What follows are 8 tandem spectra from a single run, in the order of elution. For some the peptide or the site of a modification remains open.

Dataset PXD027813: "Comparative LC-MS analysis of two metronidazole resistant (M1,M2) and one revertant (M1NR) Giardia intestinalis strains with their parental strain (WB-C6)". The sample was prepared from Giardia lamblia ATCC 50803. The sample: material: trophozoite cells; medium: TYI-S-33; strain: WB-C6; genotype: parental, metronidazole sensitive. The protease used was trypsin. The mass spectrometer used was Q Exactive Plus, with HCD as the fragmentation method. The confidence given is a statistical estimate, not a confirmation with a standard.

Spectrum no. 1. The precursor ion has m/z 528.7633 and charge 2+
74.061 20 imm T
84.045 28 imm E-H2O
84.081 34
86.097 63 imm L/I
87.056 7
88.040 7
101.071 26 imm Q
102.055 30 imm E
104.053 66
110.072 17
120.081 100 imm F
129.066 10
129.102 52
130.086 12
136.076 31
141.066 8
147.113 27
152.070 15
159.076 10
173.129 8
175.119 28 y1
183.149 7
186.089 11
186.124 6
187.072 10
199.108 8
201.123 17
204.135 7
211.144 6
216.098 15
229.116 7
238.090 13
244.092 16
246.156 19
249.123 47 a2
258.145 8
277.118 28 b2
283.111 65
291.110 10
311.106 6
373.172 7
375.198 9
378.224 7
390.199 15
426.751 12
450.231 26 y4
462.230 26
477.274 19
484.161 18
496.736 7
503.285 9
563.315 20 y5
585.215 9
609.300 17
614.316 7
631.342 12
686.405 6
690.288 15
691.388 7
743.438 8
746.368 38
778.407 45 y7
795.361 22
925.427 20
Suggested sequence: FESQISSTR as its M+2 isotope (prob. 55%); none of these (prob. 45%)

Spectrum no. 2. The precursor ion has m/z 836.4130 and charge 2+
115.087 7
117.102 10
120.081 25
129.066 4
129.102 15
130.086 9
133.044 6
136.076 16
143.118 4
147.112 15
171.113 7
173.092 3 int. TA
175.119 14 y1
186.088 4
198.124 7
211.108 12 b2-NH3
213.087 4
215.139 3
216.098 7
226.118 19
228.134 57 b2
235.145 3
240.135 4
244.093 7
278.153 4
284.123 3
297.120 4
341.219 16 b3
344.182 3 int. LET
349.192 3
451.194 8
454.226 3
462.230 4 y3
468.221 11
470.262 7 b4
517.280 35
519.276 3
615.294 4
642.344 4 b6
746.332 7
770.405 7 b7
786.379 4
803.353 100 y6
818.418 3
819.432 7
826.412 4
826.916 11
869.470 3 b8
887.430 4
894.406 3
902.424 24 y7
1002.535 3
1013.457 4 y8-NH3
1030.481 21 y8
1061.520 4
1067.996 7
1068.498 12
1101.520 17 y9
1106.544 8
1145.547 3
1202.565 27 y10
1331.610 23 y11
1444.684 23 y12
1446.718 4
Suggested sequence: VQLETAQVPEDTE(cam)R (prob. 65%); none of these (prob. 35%)

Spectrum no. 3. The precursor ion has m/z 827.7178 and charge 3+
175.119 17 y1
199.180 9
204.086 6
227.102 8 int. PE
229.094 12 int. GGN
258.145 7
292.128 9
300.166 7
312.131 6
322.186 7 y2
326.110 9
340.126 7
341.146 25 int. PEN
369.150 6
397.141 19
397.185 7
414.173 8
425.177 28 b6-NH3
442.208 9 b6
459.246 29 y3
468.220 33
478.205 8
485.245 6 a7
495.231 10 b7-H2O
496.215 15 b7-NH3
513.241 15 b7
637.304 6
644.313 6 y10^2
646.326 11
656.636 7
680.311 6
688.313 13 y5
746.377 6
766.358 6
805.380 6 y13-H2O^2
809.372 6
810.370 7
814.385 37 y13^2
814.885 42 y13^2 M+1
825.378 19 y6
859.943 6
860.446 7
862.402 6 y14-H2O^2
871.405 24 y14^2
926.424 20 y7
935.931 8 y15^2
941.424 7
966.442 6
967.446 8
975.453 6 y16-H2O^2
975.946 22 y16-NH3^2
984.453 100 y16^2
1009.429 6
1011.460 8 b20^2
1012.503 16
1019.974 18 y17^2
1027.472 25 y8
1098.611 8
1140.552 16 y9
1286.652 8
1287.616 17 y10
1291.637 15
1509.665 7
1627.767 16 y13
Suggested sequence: VGGGGNAPENPNEFLTTHNDHFR as its M+1 isotope (prob. 99%)

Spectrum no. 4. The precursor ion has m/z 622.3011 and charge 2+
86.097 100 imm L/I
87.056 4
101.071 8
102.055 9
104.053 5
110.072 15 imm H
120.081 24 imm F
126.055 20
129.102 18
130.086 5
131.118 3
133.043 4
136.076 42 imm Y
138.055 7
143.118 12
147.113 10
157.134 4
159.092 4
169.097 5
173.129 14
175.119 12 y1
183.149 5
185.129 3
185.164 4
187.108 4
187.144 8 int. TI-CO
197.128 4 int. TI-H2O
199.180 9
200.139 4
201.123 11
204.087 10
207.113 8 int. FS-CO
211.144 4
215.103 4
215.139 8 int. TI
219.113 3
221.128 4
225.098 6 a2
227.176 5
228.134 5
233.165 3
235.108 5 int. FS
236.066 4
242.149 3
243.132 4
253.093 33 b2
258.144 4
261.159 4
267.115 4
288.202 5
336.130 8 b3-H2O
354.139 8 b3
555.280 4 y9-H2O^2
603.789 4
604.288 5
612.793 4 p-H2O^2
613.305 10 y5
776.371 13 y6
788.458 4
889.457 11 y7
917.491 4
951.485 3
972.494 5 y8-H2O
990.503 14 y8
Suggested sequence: DHTIYGFFSR as its M+1 isotope (prob. 99%)

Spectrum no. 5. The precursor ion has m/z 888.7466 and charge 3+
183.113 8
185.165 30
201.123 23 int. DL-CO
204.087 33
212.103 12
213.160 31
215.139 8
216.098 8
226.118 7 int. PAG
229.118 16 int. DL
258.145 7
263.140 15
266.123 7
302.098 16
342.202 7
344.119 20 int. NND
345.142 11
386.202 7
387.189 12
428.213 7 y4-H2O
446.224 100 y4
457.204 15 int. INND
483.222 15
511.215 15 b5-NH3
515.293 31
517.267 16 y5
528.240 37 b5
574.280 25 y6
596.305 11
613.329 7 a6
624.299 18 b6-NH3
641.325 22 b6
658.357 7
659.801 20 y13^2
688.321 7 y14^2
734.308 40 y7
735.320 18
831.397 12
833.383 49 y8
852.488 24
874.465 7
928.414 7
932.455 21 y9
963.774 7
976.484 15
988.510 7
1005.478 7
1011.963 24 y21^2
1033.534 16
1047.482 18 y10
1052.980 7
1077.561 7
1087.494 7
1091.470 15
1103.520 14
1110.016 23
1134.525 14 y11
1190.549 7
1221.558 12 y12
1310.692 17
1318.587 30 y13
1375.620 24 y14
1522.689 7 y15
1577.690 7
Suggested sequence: AINNDLPAGTSSFGPSSDVVC(cam)GAPSDK as its M+1 isotope (prob. 99%)

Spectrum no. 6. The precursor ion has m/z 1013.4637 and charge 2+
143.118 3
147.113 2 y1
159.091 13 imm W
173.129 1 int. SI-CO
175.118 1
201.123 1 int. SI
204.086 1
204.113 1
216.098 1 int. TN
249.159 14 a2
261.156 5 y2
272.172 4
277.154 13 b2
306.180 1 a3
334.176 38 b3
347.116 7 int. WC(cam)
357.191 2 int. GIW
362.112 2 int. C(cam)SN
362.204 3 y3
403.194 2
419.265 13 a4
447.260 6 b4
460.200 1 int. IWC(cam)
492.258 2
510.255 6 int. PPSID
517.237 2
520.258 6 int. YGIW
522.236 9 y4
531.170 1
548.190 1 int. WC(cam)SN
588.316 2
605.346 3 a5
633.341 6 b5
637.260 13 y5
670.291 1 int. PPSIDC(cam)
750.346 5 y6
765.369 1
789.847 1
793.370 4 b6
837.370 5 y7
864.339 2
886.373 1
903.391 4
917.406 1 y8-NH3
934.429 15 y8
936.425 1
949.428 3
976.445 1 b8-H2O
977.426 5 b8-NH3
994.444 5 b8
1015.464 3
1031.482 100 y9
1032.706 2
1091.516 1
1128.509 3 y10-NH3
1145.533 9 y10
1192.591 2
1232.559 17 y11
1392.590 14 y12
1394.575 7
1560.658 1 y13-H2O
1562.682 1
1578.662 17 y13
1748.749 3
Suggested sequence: IYGIWC(cam)SNPPSIDC(cam)TNK as its M+1 isotope (prob. 99%)

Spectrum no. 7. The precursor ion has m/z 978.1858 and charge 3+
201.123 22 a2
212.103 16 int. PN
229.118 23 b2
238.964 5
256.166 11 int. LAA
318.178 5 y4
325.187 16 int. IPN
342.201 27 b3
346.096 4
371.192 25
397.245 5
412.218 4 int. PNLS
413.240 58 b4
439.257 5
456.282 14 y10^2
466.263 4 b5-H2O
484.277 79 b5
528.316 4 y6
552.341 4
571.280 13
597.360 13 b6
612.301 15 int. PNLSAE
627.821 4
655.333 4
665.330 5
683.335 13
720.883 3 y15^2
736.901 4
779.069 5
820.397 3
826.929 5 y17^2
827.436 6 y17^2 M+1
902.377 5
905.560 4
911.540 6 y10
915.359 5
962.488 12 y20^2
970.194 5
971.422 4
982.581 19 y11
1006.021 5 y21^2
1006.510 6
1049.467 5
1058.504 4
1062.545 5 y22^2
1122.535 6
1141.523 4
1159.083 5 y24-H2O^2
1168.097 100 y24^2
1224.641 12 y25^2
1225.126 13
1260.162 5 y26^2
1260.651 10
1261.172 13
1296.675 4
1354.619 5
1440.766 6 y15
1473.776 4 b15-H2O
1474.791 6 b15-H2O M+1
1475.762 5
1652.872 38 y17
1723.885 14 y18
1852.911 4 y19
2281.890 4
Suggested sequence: DILAAIPNLSAEAPDELTDAGGLRPIGGGK as its M+1 isotope (prob. 99%)

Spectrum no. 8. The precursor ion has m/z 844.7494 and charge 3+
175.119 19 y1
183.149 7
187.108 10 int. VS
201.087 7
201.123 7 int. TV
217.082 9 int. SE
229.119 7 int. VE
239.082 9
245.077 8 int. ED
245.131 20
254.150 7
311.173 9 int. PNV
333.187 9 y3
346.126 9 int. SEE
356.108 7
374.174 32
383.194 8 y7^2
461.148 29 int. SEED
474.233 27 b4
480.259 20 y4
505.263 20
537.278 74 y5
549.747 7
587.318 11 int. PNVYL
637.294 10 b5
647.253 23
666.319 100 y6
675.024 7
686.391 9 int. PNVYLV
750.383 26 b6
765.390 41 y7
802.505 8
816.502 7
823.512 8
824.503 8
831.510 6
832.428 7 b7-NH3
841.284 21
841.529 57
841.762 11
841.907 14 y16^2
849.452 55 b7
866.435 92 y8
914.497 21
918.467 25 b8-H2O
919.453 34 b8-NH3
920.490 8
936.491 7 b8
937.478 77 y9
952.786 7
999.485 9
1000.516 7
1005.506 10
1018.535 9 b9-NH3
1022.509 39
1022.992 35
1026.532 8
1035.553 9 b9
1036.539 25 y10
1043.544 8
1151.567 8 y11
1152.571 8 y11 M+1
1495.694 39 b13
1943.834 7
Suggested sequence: YPNVYLVSVSEEDVATVEGFASR as its M+1 isotope (prob. 99%)